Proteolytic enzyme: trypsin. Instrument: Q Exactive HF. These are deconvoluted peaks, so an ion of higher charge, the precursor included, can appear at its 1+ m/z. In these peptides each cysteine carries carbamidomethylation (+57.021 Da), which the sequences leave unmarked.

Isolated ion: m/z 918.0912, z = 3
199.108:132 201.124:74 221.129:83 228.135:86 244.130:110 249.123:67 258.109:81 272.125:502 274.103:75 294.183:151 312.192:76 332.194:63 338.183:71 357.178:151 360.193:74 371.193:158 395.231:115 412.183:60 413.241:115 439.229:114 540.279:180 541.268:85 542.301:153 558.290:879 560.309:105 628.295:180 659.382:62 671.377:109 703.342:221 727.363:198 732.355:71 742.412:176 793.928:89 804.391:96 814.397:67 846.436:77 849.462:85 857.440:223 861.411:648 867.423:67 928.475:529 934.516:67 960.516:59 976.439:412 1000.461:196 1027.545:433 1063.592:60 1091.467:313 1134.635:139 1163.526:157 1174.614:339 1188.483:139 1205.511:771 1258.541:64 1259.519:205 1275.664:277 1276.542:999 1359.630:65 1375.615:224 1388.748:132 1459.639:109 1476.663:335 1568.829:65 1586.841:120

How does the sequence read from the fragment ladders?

Converting the precursor at m/z 918.0912 (3+) to neutral mass gives 2751.252 Da.

y series | from C-terminus | start H2O + H+ (19.018):
y2 338.183: +319.165 = possibly R + Y
y3 439.229: +101.046 = T
y4 540.279: +101.050 = T
y5 703.342: +163.063 = Y
y6 804.391: +101.049 = T
y7 861.411: +57.020 = G
y8 976.439: +115.028 = D
y9 1091.467: +115.028 = D
y10 1205.511: +114.044 = N
y11 1276.542: +71.031 = A
y12 1375.615: +99.073 = V
y13 1476.663: +101.048 = T
Delta mass, final y ion to intact peptide (MH+): 1275.60 = an open gap

Stepping through the b ions from the N-terminus, beginning from a proton (1.007):
b 272.125: +271.118 = possibly D + R
b 371.193: +99.068 = V
b 628.295: +257.102 = possibly A + W, or C(+57.02) + P, or E + Q
b 727.363: +99.068 = V
b 814.397: +87.034 = S
b 1000.461: +186.064 = possibly W, or A + D, or E + G
b 1163.526: +163.065 = Y

Between the cleavages of b 1163.526 and y 1476.663, by the precursor mass: 113.08 = L/I

Partial sequence: (271.118 Da)V(257.102 Da)VS(186.064 Da)YLTVANDDGTYTT(319.165 Da). L = Leu or Ile.

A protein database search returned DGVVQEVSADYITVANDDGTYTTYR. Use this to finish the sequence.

271.118 = DGV (calculated 271.117)
257.102 = QE (calculated 257.101)
186.064 = AD (calculated 186.064)
319.165 = YR (calculated 319.164)
Whole peptide: calculated 2751.251 Da, measured 2751.252.

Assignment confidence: very high, 99%
Peaks accounted for: 1276.542 y11; 1205.511 y10; 861.411 y7; 272.125 b3; 976.439 y8; 1476.663 y13; 1091.467 y9; 1375.615 y12; 703.342 y5; 1259.519 y11-17; 727.363 b7; 1000.461 b10; 628.295 b6; 540.279 y4; 371.193 b4; 1163.526 b11; 357.178 internal-VQE; 1188.483 y10-17; 439.229 y3; 244.130 a3; 1459.639 y13-17; 804.391 y6; 228.135 internal-VQ; 258.109 internal-QE; 274.103 internal-SAD; 201.124 internal-TV; 338.183 y2; 867.423 b9-18; 814.397 b8; 1258.541 y11-18